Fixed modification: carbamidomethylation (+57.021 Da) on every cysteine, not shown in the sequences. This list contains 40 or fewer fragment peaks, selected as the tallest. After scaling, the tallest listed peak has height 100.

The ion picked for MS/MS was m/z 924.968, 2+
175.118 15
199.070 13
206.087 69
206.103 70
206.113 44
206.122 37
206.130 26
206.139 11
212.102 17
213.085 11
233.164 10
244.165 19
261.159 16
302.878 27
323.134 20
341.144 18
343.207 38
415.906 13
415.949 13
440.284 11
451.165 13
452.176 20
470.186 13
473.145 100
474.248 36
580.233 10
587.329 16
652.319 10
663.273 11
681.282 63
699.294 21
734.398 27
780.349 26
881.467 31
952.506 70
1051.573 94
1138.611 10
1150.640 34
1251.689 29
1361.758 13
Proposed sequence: VN(-nh3)GSEQTVVAFFIMPAR
Confidence: favoured, 70%
Also possible: something unlisted (outside chance, 30%)
Neutral mass: 1847.921 Da
Fragment assignments: 175.118 (y1); 233.164 (int(FI-CO)); 261.159 (int(FI)); 323.134 (b4-H2O); 341.144 (b4); 343.207 (y3); 452.176 (b5-H2O); 470.186 (b5); 474.248 (y4); 580.233 (b6-H2O); 587.329 (y5); 681.282 (b7-H2O); 699.294 (b7); 734.398 (y6); 780.349 (b8-H2O); 881.467 (y7); 952.506 (y8); 1051.573 (y9); 1150.640 (y10); 1251.689 (y11)

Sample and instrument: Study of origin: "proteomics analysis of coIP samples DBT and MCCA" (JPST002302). In terms of species, the sample is from Mus musculus. Cleaved with trypsin. MS/MS on Q Exactive, fragmentation by HCD.